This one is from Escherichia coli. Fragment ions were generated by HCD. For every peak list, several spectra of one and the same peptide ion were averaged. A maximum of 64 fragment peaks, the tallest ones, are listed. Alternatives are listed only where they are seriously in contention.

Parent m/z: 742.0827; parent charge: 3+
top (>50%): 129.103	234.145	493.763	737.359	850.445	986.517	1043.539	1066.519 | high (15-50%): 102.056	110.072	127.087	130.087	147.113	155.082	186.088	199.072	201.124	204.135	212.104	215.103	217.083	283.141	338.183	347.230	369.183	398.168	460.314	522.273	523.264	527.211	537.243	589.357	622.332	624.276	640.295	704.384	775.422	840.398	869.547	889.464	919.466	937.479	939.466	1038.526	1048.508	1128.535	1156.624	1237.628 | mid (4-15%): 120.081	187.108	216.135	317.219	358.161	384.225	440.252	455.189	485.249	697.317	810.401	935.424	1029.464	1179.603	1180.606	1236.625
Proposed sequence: VDSQFIHSDVVKPTLQILGK - 90%
PTMs: none
Calculated monoisotopic mass: 2223.2263 Da
Explained intensity: 19%
Bond coverage: 7 of 19
Annotated peaks: Imm-H 110.07, Imm-F 120.08, y1-H2O 129.10, y1-NH3 130.09, y1 147.11, a2 187.11, y2 204.14, b2 215.10, y3 317.22, y8 869.55, b16-NH3^2 889.46, b9 1029.46, b10 1128.54